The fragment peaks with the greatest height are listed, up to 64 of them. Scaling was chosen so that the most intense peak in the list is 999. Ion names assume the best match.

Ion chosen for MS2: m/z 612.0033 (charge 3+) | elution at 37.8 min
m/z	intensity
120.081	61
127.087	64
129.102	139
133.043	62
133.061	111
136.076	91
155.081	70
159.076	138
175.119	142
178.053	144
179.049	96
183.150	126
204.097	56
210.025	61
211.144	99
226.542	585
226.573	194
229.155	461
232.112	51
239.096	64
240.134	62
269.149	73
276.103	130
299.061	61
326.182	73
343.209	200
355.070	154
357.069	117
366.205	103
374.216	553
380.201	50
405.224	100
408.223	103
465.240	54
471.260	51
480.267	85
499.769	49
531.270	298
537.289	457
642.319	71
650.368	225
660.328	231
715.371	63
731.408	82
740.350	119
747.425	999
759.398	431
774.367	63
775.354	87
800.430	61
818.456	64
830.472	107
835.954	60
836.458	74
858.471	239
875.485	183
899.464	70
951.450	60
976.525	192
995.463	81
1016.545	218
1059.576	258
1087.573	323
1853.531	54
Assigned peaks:
y1 +R: 175.119
y3 +PA: 343.209
y4 +H: 480.267
y5 +G: 537.289
y5^2: 269.149
y6 +L: 650.368
y7 +P: 747.425
y7^2: 374.216
y8 +A: 818.456
y9 +G: 875.485
y10 +T: 976.525
y16^2: 830.472
b6: 660.328
b7 +V: 759.398
b7^2: 380.201
b8 +V: 858.471
b10 +TG: 1016.545
b11 +A: 1087.573
y3-NH3: 326.182
b6-H2O: 642.319
b9-H2O^2: 471.260
b10-H2O^2: 499.769
a7: 731.408
a11: 1059.576
int TG: 159.076
int PL-CO: 183.150
int PL: 211.144
int PLGH: 405.224
Best candidate: SSIRDTVVTGAPLGHPAR
Confidence: confident, 99%
Mods: none | Molecular formula: C78H132N26O25 | Theoretical neutral mass: 1832.9857 Da | Mass error: +1.3 ppm | Share of listed intensity explained: 58% | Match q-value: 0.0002 | From protein: Enoyl-[acyl-carrier-protein] reductase FabK (fabK, A0ABX5QUX9) | Neutral mass: 1832.988 Da

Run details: organism=Fervidobacterium changbaicum. Recorded for this sample: strain: CBS-1; genome: CP026721. Protein digestion was performed with trypsin. MS instrument: Orbitrap Exploris 480.